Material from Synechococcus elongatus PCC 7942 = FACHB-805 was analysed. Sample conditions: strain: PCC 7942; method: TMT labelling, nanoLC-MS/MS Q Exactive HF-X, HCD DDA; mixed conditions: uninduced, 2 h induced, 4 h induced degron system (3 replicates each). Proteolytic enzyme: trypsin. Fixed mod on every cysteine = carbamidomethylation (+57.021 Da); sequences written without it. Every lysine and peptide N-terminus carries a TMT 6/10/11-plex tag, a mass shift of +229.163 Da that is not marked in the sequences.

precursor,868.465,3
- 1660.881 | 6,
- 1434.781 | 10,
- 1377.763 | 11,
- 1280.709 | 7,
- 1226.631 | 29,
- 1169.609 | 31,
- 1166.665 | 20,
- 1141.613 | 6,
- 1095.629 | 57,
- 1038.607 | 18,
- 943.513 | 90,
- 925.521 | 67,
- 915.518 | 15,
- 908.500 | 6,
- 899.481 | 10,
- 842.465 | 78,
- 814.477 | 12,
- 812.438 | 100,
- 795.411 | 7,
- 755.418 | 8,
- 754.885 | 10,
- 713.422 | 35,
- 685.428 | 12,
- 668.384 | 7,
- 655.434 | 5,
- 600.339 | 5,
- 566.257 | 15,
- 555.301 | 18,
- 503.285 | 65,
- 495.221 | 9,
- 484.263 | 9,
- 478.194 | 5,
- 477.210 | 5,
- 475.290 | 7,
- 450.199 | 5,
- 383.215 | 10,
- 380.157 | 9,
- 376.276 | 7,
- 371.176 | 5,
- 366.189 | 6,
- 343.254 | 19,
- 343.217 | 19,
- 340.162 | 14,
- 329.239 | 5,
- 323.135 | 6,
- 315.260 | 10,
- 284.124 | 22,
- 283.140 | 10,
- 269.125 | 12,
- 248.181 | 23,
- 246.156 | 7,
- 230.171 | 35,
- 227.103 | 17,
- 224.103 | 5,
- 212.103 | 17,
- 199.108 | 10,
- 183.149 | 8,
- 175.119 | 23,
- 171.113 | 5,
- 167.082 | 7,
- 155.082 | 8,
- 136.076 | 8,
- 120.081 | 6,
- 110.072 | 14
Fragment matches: y1 +R (175.119), y2 +A (246.156), y3 +H (383.215), y4 +T (484.263), y5 +A (555.301), y6 +L (668.384), y7 +S (755.418), y8 +G (812.438), y9 +I (925.521), y10 +L (1038.607), y11 +G (1095.629), y12 +A (1166.665), y13 +N (1280.709), y14 +P (1377.763), y15 +G (1434.781), y17 +PE (1660.881), b1 +I (343.254), b2 +C (503.285), b3 +P (600.339), b4 +I (713.422), b5 +E (842.465), b6 +T (943.513), b8 +PE (1169.609), b9 +G (1226.631), y3-NH3 (366.189), y8-NH3 (795.411), y9-NH3 (908.500), a1 (315.260), a2 (475.290), a4 (685.428), a6 (915.518), a8 (1141.613), internal GP (155.082), internal GL (171.113), internal TP (199.108), internal PN (212.103), internal PE (227.103), internal GPN (269.125), internal PNA (283.140), internal PEG (284.124), internal GPNA (340.162), internal CPI (371.176), internal PEGPN (495.221), internal PEGPNA (566.257), imm. H (110.072), tag ion (230.171)
Top candidate: ICPIETPEGPNAGLIGSLATHAR (secure, 99%)
Calculated monoisotopic mass: 2602.3740 Da | Intensity explained: 87% | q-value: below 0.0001 | Residues whose order the peaks leave open: P7-E8